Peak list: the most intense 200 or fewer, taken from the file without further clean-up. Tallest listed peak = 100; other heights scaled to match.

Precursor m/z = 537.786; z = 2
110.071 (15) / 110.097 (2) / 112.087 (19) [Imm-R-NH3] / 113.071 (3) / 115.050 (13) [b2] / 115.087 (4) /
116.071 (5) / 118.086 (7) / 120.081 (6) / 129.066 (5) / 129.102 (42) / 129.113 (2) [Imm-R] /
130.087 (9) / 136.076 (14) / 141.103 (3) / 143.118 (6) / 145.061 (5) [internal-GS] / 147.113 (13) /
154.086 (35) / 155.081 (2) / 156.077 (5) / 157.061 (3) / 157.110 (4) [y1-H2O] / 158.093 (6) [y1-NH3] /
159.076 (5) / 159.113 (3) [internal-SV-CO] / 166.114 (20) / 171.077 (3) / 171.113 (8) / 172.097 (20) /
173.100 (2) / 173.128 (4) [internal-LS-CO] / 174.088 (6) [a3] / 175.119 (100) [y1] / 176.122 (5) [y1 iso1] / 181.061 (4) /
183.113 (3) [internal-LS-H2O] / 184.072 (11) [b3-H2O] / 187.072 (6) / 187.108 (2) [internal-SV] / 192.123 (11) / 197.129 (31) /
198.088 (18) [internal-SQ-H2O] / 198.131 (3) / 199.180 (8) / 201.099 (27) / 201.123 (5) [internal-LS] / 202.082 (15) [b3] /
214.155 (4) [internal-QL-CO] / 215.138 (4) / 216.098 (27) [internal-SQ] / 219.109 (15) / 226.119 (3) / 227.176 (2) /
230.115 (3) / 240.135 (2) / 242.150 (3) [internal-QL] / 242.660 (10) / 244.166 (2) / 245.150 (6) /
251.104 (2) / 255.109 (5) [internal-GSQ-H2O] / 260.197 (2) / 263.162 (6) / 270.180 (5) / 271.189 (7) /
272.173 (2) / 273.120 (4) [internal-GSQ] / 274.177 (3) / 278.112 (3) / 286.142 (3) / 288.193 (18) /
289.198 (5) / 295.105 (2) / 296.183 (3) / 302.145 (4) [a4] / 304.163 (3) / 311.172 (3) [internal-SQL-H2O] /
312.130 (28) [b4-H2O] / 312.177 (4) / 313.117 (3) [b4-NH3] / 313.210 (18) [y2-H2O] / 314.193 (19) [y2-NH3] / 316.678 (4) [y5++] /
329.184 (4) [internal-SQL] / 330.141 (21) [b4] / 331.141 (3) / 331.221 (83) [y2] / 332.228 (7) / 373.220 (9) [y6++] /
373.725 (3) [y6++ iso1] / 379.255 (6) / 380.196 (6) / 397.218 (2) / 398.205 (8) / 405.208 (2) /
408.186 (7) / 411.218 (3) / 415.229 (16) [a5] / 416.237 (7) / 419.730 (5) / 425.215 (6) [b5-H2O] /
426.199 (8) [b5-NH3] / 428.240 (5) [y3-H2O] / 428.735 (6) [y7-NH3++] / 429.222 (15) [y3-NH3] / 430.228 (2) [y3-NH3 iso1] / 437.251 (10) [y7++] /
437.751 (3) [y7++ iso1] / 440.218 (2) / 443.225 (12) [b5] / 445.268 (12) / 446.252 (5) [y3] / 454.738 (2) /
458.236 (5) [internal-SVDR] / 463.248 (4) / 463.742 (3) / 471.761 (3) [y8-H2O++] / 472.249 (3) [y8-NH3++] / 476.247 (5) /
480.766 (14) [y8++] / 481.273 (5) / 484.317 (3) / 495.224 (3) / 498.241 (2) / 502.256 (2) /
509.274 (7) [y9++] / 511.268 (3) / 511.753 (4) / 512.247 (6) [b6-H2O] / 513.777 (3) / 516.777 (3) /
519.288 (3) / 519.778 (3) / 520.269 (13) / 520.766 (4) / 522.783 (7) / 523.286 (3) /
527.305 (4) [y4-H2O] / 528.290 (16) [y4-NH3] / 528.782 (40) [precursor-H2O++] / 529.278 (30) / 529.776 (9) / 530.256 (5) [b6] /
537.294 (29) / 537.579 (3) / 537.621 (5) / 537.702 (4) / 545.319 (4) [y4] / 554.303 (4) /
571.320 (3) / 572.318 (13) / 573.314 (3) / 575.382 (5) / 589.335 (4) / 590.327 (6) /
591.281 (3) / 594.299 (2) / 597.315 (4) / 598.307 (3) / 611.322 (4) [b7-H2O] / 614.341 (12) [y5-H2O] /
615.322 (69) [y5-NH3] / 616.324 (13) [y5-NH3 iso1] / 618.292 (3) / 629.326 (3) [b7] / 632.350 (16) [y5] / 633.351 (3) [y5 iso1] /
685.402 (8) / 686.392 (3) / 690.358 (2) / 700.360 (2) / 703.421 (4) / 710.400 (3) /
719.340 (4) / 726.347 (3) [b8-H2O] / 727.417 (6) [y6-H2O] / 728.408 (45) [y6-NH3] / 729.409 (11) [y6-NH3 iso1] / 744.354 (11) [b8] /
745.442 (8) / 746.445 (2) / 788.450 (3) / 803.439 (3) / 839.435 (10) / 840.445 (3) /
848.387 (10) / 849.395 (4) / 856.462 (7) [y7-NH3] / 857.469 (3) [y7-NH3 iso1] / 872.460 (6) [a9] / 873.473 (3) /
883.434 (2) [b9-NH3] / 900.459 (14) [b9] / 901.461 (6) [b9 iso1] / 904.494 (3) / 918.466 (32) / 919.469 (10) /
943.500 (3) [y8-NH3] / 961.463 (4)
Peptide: GGSQLSVDRR
Reliability: near certain
PTMs: none; Elemental formula: C42H75N17O16; Calculated monoisotopic mass: 1073.5578 Da; Intensity explained: 52%; Backbone bonds with an ion: 9 of 9; Taxon: Homo sapiens; Neutral mass: 1073.557 Da; Order taken from the database: none

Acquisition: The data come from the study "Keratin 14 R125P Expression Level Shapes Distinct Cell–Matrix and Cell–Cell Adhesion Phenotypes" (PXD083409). This one is from Homo sapiens. Conditions of this sample: material: integrin adhesion complexes from keratinocytes; time: 72 h culture; extract: DTBP-crosslinked integrin adhesion complex isolation, in-gel trypsin digestion. enzyme=trypsin. Spectrometer: Q Exactive HF.